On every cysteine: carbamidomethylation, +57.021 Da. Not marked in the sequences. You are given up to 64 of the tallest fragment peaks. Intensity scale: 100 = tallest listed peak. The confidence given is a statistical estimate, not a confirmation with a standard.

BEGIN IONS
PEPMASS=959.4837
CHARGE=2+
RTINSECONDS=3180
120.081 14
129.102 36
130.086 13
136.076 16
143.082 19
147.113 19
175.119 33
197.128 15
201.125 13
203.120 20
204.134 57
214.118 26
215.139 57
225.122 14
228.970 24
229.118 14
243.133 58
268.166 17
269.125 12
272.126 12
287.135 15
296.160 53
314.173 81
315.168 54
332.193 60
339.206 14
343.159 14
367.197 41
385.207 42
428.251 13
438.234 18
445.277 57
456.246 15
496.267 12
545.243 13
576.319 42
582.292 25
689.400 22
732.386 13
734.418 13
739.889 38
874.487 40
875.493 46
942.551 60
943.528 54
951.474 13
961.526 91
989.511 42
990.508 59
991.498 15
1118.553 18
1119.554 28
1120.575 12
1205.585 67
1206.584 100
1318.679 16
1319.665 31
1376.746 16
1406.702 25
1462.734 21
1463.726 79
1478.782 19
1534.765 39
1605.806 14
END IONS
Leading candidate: ELAAAGSISEN[Deamidated]GQLMIQGK
How sure: secure
Alternatives: nothing close
Chemical formula: C80H136N22O30S
Calculated mass: 1916.9513 Da
Mass error: +0.8 ppm
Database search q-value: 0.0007
Order not fixed by the main ion series: E1-L2, G6-S7, G12-Q13
Assigned peaks: 129.102: y1-H2O | 130.086: y1-NH3 | 143.082: internal-AA | 147.113: y1 | 201.125: internal-SI | 204.134: y2 | 214.118: internal-AAA | 215.139: a2 | 225.122: b2-H2O | 243.133: b2 | 287.135: internal-AAGS | 296.160: b3-H2O | 314.173: b3 | 315.168: y3-NH3 | 332.193: y3 | 367.197: b4-H2O | 385.207: b4 | 428.251: y4-NH3 | 438.234: b5-H2O | 445.277: y4 | 456.246: b5 | 576.319: y5 | 582.292: b7-H2O | 689.400: y6 | 874.487: y8 | 989.511: y9 | 1118.553: y10 | 1205.585: y11 | 1318.679: y12 | 1462.734: y14

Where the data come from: Sample conditions: organism: Metallosphaera javensis; material: whole cells; treatment: none (host monoculture). The protease here was trypsin. Mass spectrometer: Orbitrap Exploris 480. Fragmentation method: HCD.